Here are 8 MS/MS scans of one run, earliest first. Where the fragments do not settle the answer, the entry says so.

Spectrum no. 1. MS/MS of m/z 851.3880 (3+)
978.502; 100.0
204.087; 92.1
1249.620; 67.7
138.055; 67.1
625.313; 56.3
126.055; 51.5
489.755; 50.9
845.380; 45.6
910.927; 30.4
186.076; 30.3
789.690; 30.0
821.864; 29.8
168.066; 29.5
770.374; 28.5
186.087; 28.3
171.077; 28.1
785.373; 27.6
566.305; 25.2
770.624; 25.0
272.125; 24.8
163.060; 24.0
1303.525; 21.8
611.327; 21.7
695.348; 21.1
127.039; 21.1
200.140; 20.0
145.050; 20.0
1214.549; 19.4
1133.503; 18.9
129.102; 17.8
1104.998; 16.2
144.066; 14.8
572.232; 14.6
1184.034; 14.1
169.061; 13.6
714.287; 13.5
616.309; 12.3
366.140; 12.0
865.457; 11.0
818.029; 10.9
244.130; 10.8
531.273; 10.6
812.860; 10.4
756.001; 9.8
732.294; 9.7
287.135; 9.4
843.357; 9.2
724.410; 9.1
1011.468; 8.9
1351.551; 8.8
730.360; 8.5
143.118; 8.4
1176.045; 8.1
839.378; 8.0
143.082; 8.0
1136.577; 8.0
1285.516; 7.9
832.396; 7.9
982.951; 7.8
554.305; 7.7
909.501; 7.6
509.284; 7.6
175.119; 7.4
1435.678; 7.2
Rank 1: GQTGPM(ox)GSP(ox)GSQGEP(ox)GTP(ox)GIEGPAGHK, toss-up, 60%; GQTGP(ox)MGSP(ox)GSQGEP(ox)GTP(ox)GIEGPAGHK, long shot, 10%; something else, long shot, 30%
The peaks do not settle the modification site.
Fragment matches (first sequence):
978.502; 100.0 (y_10)
204.087; 92.1 (?)
1249.620; 67.7 (y_13)
138.055; 67.1 (?)
625.313; 56.3 (y_13^2)
126.055; 51.5 (?)
489.755; 50.9 (y_10^2)
845.380; 45.6 (p-H2O^3)
910.927; 30.4 (y_19^2)
186.076; 30.3 (?)
789.690; 30.0 (y_25^3)
821.864; 29.8 (?)
168.066; 29.5 (?)
770.374; 28.5 (?)
186.087; 28.3 (b_2)
171.077; 28.1 (internal-P(ox)G)
785.373; 27.6 (?)
566.305; 25.2 (y_6)
770.624; 25.0 (?)
272.125; 24.8 (internal-P(ox)GT)
163.060; 24.0 (?)
1303.525; 21.8 (b_14)
611.327; 21.7 (?)
695.348; 21.1 (y_7)
127.039; 21.1 (?)
200.140; 20.0 (?)
145.050; 20.0 (?)
1214.549; 19.4 (?)
1133.503; 18.9 (y_24^2)
129.102; 17.8 (y_1-H2O)
1104.998; 16.2 (y_23^2)
144.066; 14.8 (?)
572.232; 14.6 (internal-P(ox)GSQGE)
1184.034; 14.1 (y_25^2)
169.061; 13.6 (b_2-NH3)
714.287; 13.5 (b_8-H2O)
616.309; 12.3 (y_13-H2O^2)
366.140; 12.0 (?)
865.457; 11.0 (y_9)
818.029; 10.9 (?)
244.130; 10.8 (?)
531.273; 10.6 (y_11-H2O^2)
812.860; 10.4 (?)
756.001; 9.8 (?)
732.294; 9.7 (b_8)
287.135; 9.4 (b_3)
843.357; 9.2 (?)
724.410; 9.1 (?)
1011.468; 8.9 (?)
1351.551; 8.8 (?)
730.360; 8.5 (?)
143.118; 8.4 (?)
1176.045; 8.1 (?)
839.378; 8.0 (?)
143.082; 8.0 (internal-P(ox)G-CO)
1136.577; 8.0 (y_12)
1285.516; 7.9 (b_14-H2O)
832.396; 7.9 (?)
982.951; 7.8 (y_21^2)
554.305; 7.7 (?)
909.501; 7.6 (?)
509.284; 7.6 (y_5)
175.119; 7.4 (?)
1435.678; 7.2 (y_15)

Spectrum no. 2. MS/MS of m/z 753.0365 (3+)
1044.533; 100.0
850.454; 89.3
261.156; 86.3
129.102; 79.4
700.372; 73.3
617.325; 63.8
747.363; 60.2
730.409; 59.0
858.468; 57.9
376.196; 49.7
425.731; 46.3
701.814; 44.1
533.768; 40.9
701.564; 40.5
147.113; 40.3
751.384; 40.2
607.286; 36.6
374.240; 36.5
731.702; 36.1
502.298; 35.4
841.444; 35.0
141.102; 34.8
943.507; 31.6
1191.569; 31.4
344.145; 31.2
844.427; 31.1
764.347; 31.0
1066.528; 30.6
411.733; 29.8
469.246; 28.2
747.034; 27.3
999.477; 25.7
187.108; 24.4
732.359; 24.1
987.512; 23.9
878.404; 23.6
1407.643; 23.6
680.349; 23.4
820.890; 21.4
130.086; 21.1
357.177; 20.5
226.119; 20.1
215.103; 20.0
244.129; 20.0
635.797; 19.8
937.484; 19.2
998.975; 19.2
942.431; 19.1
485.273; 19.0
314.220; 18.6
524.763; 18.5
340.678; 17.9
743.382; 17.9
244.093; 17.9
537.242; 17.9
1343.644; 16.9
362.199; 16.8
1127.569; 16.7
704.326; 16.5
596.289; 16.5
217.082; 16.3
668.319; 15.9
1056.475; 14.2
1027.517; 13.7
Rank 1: (cam)-KKHNDAVSEM(ox)GEQLDQLNK, likely, 75%; something else, long shot, 25%
Fragment matches:
1044.533; 100.0 (y_9)
850.454; 89.3 (b_7)
261.156; 86.3 (y_2)
129.102; 79.4 (y_1-H2O)
700.372; 73.3 (?)
617.325; 63.8 (y_5)
747.363; 60.2 (p-NH3^3)
730.409; 59.0 (y_6)
858.468; 57.9 (y_7)
376.196; 49.7 (b_6^2)
425.731; 46.3 (b_7^2)
701.814; 44.1 (?)
533.768; 40.9 (b_9^2)
701.564; 40.5 (?)
147.113; 40.3 (y_1)
751.384; 40.2 (b_6)
607.286; 36.6 (b_10^2)
374.240; 36.5 (y_3)
731.702; 36.1 (p-CH4SO^3)
502.298; 35.4 (y_4)
841.444; 35.0 (y_7-NH3)
141.102; 34.8 (?)
943.507; 31.6 (?)
1191.569; 31.4 (y_10)
344.145; 31.2 (?)
844.427; 31.1 (?)
764.347; 31.0 (b_13^2)
1066.528; 30.6 (b_9)
411.733; 29.8 (?)
469.246; 28.2 (b_8^2)
747.034; 27.3 (p-H2O^3)
999.477; 25.7 (b_17^2 iso1)
187.108; 24.4 (internal-VS)
732.359; 24.1 (?)
987.512; 23.9 (y_8)
878.404; 23.6 (b_15^2)
1407.643; 23.6 (y_12)
680.349; 23.4 (b_5)
820.890; 21.4 (b_14^2)
130.086; 21.1 (y_1-NH3)
357.177; 20.5 (internal-QLD)
226.119; 20.1 (?)
215.103; 20.0 (?)
244.129; 20.0 (y_2-NH3)
635.797; 19.8 (b_11^2)
937.484; 19.2 (b_8)
998.975; 19.2 (b_17^2)
942.431; 19.1 (b_16^2)
485.273; 19.0 (y_4-NH3)
314.220; 18.6 (b_2)
524.763; 18.5 (b_9-H2O^2)
340.678; 17.9 (b_5^2)
743.382; 17.9 (?)
244.093; 17.9 (internal-DQ)
537.242; 17.9 (?)
1343.644; 16.9 (y_12-CH4SO)
362.199; 16.8 (?)
1127.569; 16.7 (y_10-CH4SO)
704.326; 16.5 (y_12^2)
596.289; 16.5 (y_10^2)
217.082; 16.3 (internal-SE)
668.319; 15.9 (?)
1056.475; 14.2 (?)
1027.517; 13.7 (?)

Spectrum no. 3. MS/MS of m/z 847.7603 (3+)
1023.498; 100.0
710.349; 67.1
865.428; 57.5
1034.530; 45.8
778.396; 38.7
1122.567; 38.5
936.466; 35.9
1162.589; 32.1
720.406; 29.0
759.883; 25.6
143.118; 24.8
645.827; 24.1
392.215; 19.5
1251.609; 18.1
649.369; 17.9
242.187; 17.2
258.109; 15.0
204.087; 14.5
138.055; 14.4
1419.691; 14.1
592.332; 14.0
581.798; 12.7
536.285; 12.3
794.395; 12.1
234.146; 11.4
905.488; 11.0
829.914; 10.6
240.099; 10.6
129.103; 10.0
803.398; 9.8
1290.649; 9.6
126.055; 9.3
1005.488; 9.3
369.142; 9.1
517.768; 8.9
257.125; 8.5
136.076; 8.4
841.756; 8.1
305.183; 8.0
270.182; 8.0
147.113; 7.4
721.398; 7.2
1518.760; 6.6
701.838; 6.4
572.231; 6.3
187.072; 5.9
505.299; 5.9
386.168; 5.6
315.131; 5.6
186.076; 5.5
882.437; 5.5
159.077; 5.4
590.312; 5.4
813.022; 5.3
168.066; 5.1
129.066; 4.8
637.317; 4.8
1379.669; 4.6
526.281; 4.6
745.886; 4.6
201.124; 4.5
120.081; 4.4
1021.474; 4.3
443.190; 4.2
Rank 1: (cam)-IVEHLAQGEQQEVSASGESLSASK, long shot, 20%; IVEH(cam)LAQGEQQEVSASGESLSASK, long shot, 15%; something else, likely, 65%
The peaks do not settle the modification site.
Fragment matches (first sequence):
1023.498; 100.0 (y_11)
710.349; 67.1 (b_12^2)
865.428; 57.5 (y_9)
1034.530; 45.8 (b_9)
778.396; 38.7 (y_8)
1122.567; 38.5 (y_12)
936.466; 35.9 (y_10)
1162.589; 32.1 (b_10)
720.406; 29.0 (b_6)
759.883; 25.6 (b_13^2)
143.118; 24.8 (a_1)
645.827; 24.1 (b_11^2)
392.215; 19.5 (y_4)
1251.609; 18.1 (y_13)
649.369; 17.9 (b_5)
242.187; 17.2 (a_2)
258.109; 15.0 (internal-EQ)
204.087; 14.5 (?)
138.055; 14.4 (?)
1419.691; 14.1 (b_12)
592.332; 14.0 (y_6)
581.798; 12.7 (b_10^2)
536.285; 12.3 (b_4)
794.395; 12.1 (b_14-H2O^2)
234.146; 11.4 (y_2)
905.488; 11.0 (b_8)
829.914; 10.6 (b_15-H2O^2)
240.099; 10.6 (internal-EQ-H2O)
129.103; 10.0 (y_1-H2O)
803.398; 9.8 (b_14^2)
1290.649; 9.6 (b_11)
126.055; 9.3 (?)
1005.488; 9.3 (y_11-H2O)
369.142; 9.1 (?)
517.768; 8.9 (b_9^2)
257.125; 8.5 (internal-QQ)
136.076; 8.4 (?)
841.756; 8.1 (p-H2O^3)
305.183; 8.0 (y_3)
270.182; 8.0 (b_2)
147.113; 7.4 (y_1)
721.398; 7.2 (?)
1518.760; 6.6 (b_13)
701.838; 6.4 (b_12-NH3^2)
572.231; 6.3 (?)
187.072; 5.9 (internal-GE)
505.299; 5.9 (y_5)
386.168; 5.6 (internal-EQQ)
315.131; 5.6 (internal-QGE)
186.076; 5.5 (?)
882.437; 5.5 (b_16^2)
159.077; 5.4 (internal-SA)
590.312; 5.4 (?)
813.022; 5.3 (?)
168.066; 5.1 (?)
129.066; 4.8 (?)
637.317; 4.8 (b_11-NH3^2)
1379.669; 4.6 (y_14)
526.281; 4.6 (?)
745.886; 4.6 (?)
201.124; 4.5 (internal-SL)
120.081; 4.4 (?)
1021.474; 4.3 (?)
443.190; 4.2 (internal-QGEQ)

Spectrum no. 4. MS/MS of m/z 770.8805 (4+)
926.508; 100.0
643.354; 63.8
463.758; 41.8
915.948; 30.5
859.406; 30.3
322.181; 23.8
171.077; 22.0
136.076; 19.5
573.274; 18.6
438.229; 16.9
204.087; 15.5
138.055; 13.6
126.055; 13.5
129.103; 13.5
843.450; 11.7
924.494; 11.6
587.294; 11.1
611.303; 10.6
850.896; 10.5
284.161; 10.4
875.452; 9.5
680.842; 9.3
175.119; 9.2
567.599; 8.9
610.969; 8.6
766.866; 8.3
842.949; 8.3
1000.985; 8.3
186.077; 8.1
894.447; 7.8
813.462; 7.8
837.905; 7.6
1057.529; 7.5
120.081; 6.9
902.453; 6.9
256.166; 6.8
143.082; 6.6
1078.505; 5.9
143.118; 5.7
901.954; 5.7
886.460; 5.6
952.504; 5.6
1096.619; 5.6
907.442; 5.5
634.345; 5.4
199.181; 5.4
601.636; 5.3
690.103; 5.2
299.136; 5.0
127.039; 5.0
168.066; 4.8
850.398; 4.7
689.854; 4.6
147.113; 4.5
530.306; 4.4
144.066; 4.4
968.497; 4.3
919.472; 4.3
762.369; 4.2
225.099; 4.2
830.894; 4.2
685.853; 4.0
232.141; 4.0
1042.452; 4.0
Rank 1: SHELDLSM(ox)DTYSPAEPTHKPGGEPQIAR isolated at M+1, long shot, 30%; something else, likely, 70%
Fragment matches:
926.508; 100.0 (?)
643.354; 63.8 (?)
463.758; 41.8 (?)
915.948; 30.5 (?)
859.406; 30.3 (?)
322.181; 23.8 (?)
171.077; 22.0 (?)
136.076; 19.5 (imm. Y)
573.274; 18.6 (?)
438.229; 16.9 (?)
204.087; 15.5 (?)
138.055; 13.6 (?)
126.055; 13.5 (?)
129.103; 13.5 (?)
843.450; 11.7 (y_16^2 iso1)
924.494; 11.6 (y_9)
587.294; 11.1 (?)
611.303; 10.6 (?)
850.896; 10.5 (?)
284.161; 10.4 (?)
875.452; 9.5 (?)
680.842; 9.3 (?)
175.119; 9.2 (y_1)
567.599; 8.9 (?)
610.969; 8.6 (?)
766.866; 8.3 (?)
842.949; 8.3 (y_16^2)
1000.985; 8.3 (?)
186.077; 8.1 (?)
894.447; 7.8 (?)
813.462; 7.8 (?)
837.905; 7.6 (?)
1057.529; 7.5 (?)
120.081; 6.9 (?)
902.453; 6.9 (?)
256.166; 6.8 (?)
143.082; 6.6 (?)
1078.505; 5.9 (?)
143.118; 5.7 (?)
901.954; 5.7 (?)
886.460; 5.6 (y_17^2)
952.504; 5.6 (?)
1096.619; 5.6 (?)
907.442; 5.5 (?)
634.345; 5.4 (?)
199.181; 5.4 (?)
601.636; 5.3 (?)
690.103; 5.2 (?)
299.136; 5.0 (?)
127.039; 5.0 (?)
168.066; 4.8 (?)
850.398; 4.7 (?)
689.854; 4.6 (?)
147.113; 4.5 (?)
530.306; 4.4 (?)
144.066; 4.4 (?)
968.497; 4.3 (?)
919.472; 4.3 (?)
762.369; 4.2 (?)
225.099; 4.2 (b_2)
830.894; 4.2 (?)
685.853; 4.0 (?)
232.141; 4.0 (?)
1042.452; 4.0 (?)

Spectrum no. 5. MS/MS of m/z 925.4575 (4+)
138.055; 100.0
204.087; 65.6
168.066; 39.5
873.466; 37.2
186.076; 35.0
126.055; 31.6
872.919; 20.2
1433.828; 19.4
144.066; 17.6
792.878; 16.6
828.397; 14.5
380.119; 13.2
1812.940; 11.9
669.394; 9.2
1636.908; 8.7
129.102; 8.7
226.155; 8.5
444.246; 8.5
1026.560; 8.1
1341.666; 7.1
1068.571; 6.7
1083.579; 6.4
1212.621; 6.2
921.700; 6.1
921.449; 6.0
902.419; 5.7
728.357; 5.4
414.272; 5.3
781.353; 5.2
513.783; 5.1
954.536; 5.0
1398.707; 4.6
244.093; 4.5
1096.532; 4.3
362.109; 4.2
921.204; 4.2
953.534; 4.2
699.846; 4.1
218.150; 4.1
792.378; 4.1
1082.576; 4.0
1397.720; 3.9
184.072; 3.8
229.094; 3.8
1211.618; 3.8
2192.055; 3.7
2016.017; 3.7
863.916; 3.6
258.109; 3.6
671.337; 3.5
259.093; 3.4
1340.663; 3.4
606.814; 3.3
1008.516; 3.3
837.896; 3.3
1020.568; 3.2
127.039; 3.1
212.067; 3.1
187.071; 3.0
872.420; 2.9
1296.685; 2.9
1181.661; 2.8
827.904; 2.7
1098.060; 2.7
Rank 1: NNPKPEHSN(deam)GSVNQGIELQEQTDLGDVQPKPEAK, likely, 75%; NNPKPEHSNGSVN(deam)QGIELQEQTDLGDVQPKPEAK, long shot, 10%; something else, long shot, 15%
The peaks do not settle the modification site.
Taxon: Bombyx mori
Fragment matches (first sequence):
138.055; 100.0 (?)
204.087; 65.6 (?)
168.066; 39.5 (?)
873.466; 37.2 (?)
186.076; 35.0 (?)
126.055; 31.6 (?)
872.919; 20.2 (?)
1433.828; 19.4 (?)
144.066; 17.6 (?)
792.878; 16.6 (?)
828.397; 14.5 (?)
380.119; 13.2 (?)
1812.940; 11.9 (?)
669.394; 9.2 (y_6)
1636.908; 8.7 (?)
129.102; 8.7 (y_1-H2O)
226.155; 8.5 (?)
444.246; 8.5 (y_4)
1026.560; 8.1 (?)
1341.666; 7.1 (?)
1068.571; 6.7 (y_10)
1083.579; 6.4 (?)
1212.621; 6.2 (?)
921.700; 6.1 (p-NH3^4 iso2)
921.449; 6.0 (p-NH3^4 iso1)
902.419; 5.7 (b_17^2)
728.357; 5.4 (?)
414.272; 5.3 (?)
781.353; 5.2 (b_15^2)
513.783; 5.1 (?)
954.536; 5.0 (?)
1398.707; 4.6 (?)
244.093; 4.5 (?)
1096.532; 4.3 (?)
362.109; 4.2 (?)
921.204; 4.2 (p-NH3^4)
953.534; 4.2 (?)
699.846; 4.1 (?)
218.150; 4.1 (y_2)
792.378; 4.1 (?)
1082.576; 4.0 (?)
1397.720; 3.9 (y_13)
184.072; 3.8 (?)
229.094; 3.8 (b_2)
1211.618; 3.8 (?)
2192.055; 3.7 (?)
2016.017; 3.7 (?)
863.916; 3.6 (?)
258.109; 3.6 (?)
671.337; 3.5 (?)
259.093; 3.4 (?)
1340.663; 3.4 (y_25^2)
606.814; 3.3 (?)
1008.516; 3.3 (?)
837.896; 3.3 (b_16^2)
1020.568; 3.2 (?)
127.039; 3.1 (?)
212.067; 3.1 (b_2-NH3)
187.071; 3.0 (?)
872.420; 2.9 (?)
1296.685; 2.9 (y_12)
1181.661; 2.8 (y_11)
827.904; 2.7 (?)
1098.060; 2.7 (y_20^2)

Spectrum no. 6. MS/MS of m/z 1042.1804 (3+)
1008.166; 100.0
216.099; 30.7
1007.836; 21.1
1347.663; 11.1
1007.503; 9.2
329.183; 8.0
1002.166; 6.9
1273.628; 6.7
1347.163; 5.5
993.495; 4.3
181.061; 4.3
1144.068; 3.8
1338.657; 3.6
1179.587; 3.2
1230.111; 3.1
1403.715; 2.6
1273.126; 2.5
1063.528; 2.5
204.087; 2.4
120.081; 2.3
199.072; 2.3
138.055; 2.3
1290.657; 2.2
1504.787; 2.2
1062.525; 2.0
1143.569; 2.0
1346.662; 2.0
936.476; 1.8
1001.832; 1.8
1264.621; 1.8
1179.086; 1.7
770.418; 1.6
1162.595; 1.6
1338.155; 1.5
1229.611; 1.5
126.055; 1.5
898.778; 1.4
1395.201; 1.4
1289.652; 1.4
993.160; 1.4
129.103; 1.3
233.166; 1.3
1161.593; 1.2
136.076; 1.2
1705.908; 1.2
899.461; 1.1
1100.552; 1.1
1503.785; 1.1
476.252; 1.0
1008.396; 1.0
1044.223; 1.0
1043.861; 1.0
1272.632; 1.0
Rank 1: unassigned

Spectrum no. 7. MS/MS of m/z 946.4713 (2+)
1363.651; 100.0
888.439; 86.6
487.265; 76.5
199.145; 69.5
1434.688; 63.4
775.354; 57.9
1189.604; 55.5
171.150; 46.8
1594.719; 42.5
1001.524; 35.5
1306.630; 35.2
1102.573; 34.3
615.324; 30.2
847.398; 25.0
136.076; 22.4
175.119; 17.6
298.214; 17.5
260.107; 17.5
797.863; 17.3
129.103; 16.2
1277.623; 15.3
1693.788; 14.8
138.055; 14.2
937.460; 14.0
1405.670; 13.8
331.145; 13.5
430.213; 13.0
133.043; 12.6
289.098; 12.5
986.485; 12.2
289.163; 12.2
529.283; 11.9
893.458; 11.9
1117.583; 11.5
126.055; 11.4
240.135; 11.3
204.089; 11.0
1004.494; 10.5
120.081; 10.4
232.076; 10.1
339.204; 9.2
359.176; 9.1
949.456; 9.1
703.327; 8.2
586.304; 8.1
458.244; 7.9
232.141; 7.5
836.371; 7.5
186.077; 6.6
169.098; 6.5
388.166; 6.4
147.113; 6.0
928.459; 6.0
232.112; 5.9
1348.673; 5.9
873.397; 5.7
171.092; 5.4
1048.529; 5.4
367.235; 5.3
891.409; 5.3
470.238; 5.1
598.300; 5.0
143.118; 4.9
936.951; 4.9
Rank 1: QADDLATQVLTQSGC(cam)AGR isolated at M+1, toss-up, 55%; something else, toss-up, 45%
Fragment matches:
1363.651; 100.0 (?)
888.439; 86.6 (?)
487.265; 76.5 (?)
199.145; 69.5 (?)
1434.688; 63.4 (?)
775.354; 57.9 (?)
1189.604; 55.5 (?)
171.150; 46.8 (?)
1594.719; 42.5 (?)
1001.524; 35.5 (?)
1306.630; 35.2 (?)
1102.573; 34.3 (?)
615.324; 30.2 (?)
847.398; 25.0 (?)
136.076; 22.4 (?)
175.119; 17.6 (y_1)
298.214; 17.5 (?)
260.107; 17.5 (?)
797.863; 17.3 (?)
129.103; 16.2 (?)
1277.623; 15.3 (y_12)
1693.788; 14.8 (?)
138.055; 14.2 (?)
937.460; 14.0 (p-H2O^2 iso1)
1405.670; 13.8 (?)
331.145; 13.5 (?)
430.213; 13.0 (?)
133.043; 12.6 (imm. C(cam))
289.098; 12.5 (?)
986.485; 12.2 (?)
289.163; 12.2 (?)
529.283; 11.9 (?)
893.458; 11.9 (?)
1117.583; 11.5 (?)
126.055; 11.4 (?)
240.135; 11.3 (?)
204.089; 11.0 (?)
1004.494; 10.5 (?)
120.081; 10.4 (?)
232.076; 10.1 (?)
339.204; 9.2 (?)
359.176; 9.1 (?)
949.456; 9.1 (y_9)
703.327; 8.2 (?)
586.304; 8.1 (?)
458.244; 7.9 (?)
232.141; 7.5 (y_2)
836.371; 7.5 (y_8)
186.077; 6.6 (?)
169.098; 6.5 (?)
388.166; 6.4 (?)
147.113; 6.0 (?)
928.459; 6.0 (?)
232.112; 5.9 (?)
1348.673; 5.9 (y_13)
873.397; 5.7 (?)
171.092; 5.4 (?)
1048.529; 5.4 (y_10)
367.235; 5.3 (?)
891.409; 5.3 (?)
470.238; 5.1 (?)
598.300; 5.0 (?)
143.118; 4.9 (?)
936.951; 4.9 (p-H2O^2)

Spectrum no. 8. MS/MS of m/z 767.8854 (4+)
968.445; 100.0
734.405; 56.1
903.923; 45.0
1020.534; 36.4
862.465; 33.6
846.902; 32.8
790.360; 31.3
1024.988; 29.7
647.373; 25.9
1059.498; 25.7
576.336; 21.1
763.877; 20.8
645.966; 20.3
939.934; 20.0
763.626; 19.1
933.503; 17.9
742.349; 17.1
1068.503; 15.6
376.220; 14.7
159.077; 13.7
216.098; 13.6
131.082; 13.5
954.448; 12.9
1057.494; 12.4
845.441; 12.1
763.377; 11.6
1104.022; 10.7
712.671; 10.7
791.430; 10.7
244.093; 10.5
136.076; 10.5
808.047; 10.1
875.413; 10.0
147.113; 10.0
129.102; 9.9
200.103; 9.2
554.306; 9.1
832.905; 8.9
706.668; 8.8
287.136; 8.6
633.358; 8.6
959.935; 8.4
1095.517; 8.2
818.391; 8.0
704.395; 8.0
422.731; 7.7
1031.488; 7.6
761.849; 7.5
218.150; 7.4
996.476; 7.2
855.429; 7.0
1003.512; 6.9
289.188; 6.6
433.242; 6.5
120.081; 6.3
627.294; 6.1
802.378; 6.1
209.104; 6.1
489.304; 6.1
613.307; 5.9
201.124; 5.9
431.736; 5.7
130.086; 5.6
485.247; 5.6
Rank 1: RQAEQELSDAH(cam)EQLNELSAQSASLSAAK, toss-up, 60%; RQAEQELSDAHE(cam)QLNELSAQSASLSAAK, long shot, 10%; something else, long shot, 30%
The peaks do not settle the modification site.
Fragment matches (first sequence):
968.445; 100.0 (b_16^2)
734.405; 56.1 (y_8)
903.923; 45.0 (b_15^2)
1020.534; 36.4 (y_11)
862.465; 33.6 (y_9)
846.902; 32.8 (b_14^2)
790.360; 31.3 (b_13^2)
1024.988; 29.7 (b_17^2)
647.373; 25.9 (y_7)
1059.498; 25.7 (b_18-H2O^2)
576.336; 21.1 (y_6)
763.877; 20.8 (p-NH3^4 iso1)
645.966; 20.3 (b_16^3)
939.934; 20.0 (?)
763.626; 19.1 (p-NH3^4)
933.503; 17.9 (y_10)
742.349; 17.1 (b_6)
1068.503; 15.6 (b_18^2)
376.220; 14.7 (y_4)
159.077; 13.7 (internal-SA)
216.098; 13.6 (internal-QS)
131.082; 13.5 (internal-SA-CO)
954.448; 12.9 (?)
1057.494; 12.4 (b_9)
845.441; 12.1 (y_9-NH3)
763.377; 11.6 (p-H2O^4)
1104.022; 10.7 (b_19^2)
712.671; 10.7 (b_18^3)
791.430; 10.7 (?)
244.093; 10.5 (internal-NE)
136.076; 10.5 (?)
808.047; 10.1 (b_21^3)
875.413; 10.0 (?)
147.113; 10.0 (y_1)
129.102; 9.9 (y_1-H2O)
200.103; 9.2 (internal-QA)
554.306; 9.1 (?)
832.905; 8.9 (?)
706.668; 8.8 (?)
287.136; 8.6 (internal-SAQ)
633.358; 8.6 (?)
959.935; 8.4 (b_16-NH3^2)
1095.517; 8.2 (b_19-NH3^2)
818.391; 8.0 (?)
704.395; 8.0 (?)
422.731; 7.7 (y_9-H2O^2)
1031.488; 7.6 (?)
761.849; 7.5 (?)
218.150; 7.4 (y_2)
996.476; 7.2 (?)
855.429; 7.0 (b_7)
1003.512; 6.9 (y_11-NH3)
289.188; 6.6 (y_3)
433.242; 6.5 (?)
120.081; 6.3 (?)
627.294; 6.1 (?)
802.378; 6.1 (?)
209.104; 6.1 (?)
489.304; 6.1 (y_5)
613.307; 5.9 (b_5)
201.124; 5.9 (y_2-NH3)
431.736; 5.7 (y_9^2)
130.086; 5.6 (y_1-NH3)
485.247; 5.6 (b_4)

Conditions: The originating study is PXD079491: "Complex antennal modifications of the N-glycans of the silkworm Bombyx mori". This sample is of Bombyx mori origin. The study characterises the N-glycome and N-glycoproteome of the silkworm Bombyx mori larvae and pupae, including virus-susceptible and virus-resistant strains, and finds glucuronylated and phosphorylcholine-modified glycans. The deposited run is a HILIC-enriched tryptic glycopeptide sample used to identify which proteins carry these glycans. Experimental condition: extract: HILIC glycopeptide enrichment, trypsin in-solution digest. The digest was prepared with trypsin. Fragmentation by HCD; spectra measured on Q Exactive HF.